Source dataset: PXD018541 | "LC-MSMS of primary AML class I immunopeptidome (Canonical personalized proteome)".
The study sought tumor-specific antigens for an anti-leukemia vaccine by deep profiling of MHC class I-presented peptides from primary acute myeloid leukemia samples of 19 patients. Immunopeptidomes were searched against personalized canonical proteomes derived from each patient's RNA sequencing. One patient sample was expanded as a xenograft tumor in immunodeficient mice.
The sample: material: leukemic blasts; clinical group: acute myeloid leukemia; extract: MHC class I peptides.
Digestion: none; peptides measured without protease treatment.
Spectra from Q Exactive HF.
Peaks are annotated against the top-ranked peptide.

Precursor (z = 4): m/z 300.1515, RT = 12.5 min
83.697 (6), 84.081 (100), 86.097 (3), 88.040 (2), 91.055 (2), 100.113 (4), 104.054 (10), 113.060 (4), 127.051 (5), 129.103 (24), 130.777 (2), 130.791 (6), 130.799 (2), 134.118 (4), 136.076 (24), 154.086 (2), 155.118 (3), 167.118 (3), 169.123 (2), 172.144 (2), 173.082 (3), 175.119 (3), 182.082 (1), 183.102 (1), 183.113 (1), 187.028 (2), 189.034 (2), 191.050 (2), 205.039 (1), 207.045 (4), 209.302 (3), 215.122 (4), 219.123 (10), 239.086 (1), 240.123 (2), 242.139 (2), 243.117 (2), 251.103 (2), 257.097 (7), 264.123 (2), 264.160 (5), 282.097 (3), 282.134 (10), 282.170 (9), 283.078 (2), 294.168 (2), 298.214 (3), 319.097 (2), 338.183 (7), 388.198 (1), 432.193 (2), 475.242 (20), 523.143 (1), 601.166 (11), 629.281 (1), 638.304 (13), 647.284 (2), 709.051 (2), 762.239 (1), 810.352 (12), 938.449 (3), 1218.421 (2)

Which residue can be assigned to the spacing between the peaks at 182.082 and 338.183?
They sit 156.101 apart, and that matches arginine (R) (residue mass 156.101).

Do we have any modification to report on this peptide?
Modifications to report: none.

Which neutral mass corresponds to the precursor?
Evaluating 4 × (m/z − 1.00728) gives 1196.577 Da.

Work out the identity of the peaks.
84.081 imm. K-NH3
88.040 imm. D
104.054 imm. M
136.076 imm. Y
182.082 y1
243.117 b2-NH3
338.183 y2
432.193 int(MKGD)
475.242 y3
638.304 y4
810.352 y6
938.449 y7

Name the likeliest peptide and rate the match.
KMKGDYHRY
Estimated probability: 0.99

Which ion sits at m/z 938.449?
m/z 938.449 corresponds to y7, i.e. the last 7 residues (KGDYHRY), charge 1+.

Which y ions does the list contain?
y1, y2, y3, y4, y6 and y7.